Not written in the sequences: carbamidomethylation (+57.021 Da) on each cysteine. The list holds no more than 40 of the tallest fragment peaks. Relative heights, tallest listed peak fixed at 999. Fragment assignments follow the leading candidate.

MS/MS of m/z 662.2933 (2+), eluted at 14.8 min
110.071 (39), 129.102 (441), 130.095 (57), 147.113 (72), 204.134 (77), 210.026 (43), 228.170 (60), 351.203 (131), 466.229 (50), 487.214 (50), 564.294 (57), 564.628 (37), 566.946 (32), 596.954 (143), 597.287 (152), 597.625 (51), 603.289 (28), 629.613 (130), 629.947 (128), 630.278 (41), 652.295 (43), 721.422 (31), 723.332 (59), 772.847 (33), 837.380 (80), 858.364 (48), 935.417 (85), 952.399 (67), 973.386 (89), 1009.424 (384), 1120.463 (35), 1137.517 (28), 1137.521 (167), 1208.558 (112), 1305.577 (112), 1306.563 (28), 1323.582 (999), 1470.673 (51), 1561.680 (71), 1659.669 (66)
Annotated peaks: prec at 1323.582 | y1-H2O at 129.102 | y10 at 1009.424 | y3 at 351.203 | y12 at 1208.558 | b10 at 973.386 | y8 at 837.380 | y2 at 204.134 | y1 at 147.113 | y9 at 952.399 | y7 at 723.332 | b5 at 487.214 | y4 at 466.229 | b9 at 858.364 | y6 at 652.295 | b11 at 1120.463 | y11 at 1137.517
Potential peptides:
* DAKGDNAGEDFGK 99%
Mods: none
Elemental formula: C54H82N16O23
Mass error: -1.4 ppm
Explained intensity: 63%
Bonds covered: 11 of 12
Precursor neutral mass: 1322.572 Da
Residues the ladder does not order: G8-E9

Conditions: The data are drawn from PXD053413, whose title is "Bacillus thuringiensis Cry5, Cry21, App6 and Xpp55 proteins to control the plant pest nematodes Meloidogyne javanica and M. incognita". The biological source of the sample is Bacillus thuringiensis. The proteins underwent trypsin digestion. Instrument used: TripleTOF 6600.